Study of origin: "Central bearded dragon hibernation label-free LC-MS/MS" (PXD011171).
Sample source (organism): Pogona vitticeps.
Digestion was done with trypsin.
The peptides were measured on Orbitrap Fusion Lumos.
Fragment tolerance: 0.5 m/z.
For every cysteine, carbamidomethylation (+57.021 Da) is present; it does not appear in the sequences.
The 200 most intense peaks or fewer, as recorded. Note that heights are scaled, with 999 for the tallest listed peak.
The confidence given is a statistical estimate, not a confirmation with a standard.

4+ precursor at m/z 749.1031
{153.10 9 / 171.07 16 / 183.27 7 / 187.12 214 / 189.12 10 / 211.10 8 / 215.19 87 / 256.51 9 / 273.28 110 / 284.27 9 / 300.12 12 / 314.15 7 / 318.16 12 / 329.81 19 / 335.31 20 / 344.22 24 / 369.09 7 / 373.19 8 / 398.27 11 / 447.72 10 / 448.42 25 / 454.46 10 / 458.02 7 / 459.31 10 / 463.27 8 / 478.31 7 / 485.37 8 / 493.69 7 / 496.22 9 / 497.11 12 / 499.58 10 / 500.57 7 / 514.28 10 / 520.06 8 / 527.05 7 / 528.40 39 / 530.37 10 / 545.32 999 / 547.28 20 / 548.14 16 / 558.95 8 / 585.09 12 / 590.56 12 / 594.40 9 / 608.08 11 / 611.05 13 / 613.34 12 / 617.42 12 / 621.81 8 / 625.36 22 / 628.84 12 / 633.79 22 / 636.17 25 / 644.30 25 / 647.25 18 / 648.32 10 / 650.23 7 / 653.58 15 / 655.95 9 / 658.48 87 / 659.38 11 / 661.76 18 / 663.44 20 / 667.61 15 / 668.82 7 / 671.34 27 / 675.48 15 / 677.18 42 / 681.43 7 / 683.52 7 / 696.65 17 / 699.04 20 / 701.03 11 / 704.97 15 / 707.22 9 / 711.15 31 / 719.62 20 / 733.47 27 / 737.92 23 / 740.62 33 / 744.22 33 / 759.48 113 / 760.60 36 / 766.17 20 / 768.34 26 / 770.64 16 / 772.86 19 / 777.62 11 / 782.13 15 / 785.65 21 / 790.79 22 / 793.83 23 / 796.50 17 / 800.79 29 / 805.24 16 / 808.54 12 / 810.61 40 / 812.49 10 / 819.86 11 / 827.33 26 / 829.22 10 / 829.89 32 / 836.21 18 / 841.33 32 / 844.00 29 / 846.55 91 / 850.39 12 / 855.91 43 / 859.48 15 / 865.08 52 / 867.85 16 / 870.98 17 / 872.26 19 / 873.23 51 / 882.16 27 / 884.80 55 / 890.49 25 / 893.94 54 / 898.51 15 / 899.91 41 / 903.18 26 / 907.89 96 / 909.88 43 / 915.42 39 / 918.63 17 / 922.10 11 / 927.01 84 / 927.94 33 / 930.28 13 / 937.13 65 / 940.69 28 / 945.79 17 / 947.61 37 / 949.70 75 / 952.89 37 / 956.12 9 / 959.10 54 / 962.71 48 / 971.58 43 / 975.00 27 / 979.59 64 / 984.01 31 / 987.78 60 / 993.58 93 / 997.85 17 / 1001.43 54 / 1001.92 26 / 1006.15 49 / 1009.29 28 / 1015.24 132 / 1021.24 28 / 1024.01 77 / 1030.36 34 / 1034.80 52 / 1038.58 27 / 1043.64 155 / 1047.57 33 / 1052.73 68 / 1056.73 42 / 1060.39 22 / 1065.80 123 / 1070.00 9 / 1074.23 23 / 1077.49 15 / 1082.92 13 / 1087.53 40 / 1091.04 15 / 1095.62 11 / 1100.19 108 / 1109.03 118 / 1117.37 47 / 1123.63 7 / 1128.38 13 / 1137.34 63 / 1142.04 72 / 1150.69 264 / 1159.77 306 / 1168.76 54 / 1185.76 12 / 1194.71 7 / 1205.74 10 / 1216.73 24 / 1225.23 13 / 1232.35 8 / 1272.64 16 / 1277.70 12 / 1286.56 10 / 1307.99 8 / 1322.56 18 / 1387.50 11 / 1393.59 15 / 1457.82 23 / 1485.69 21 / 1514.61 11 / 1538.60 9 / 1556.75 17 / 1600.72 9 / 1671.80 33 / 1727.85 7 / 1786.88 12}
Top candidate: TIESTETYSQHAHSVGGSSSTSTIPICR
Est. probability: 99%
Mods: only the fixed ones | Chemical formula: C123H197N37O48S | Calculated mass: 2992.3832 Da | Explained intensity: 39% | Backbone bonds with an ion: 13 of 27 | Source protein: Sorbin and SH3 domain-containing protein 2 isoform X1 (SORBS2, A0ABM5GIG9) | Protein positions: 498-525 | Protein's organism: Pogona vitticeps | Residues the ladder does not order: T1-I2, S4-H13, S14-V15, G17-S18, C27-R28
Fragment ions: 187.12 a2, 215.19 b2, 273.28 y4^2, 335.31 y2, 344.22 b3, 448.42 y3, 545.32 y4, 658.48 y5, 659.38 y5 13C, 759.48 y6, 760.60 y6 13C, 846.55 y7, 865.08 b16^2, 937.13 b18^2, 947.61 y8, 1015.24 b20-H2O^2, 1024.01 b20^2, 1065.80 b21-H2O^2, 1109.03 b22-H2O^2, 1159.77 b23-H2O^2, 1168.76 b23^2, 1485.69 b13, 1671.80 b15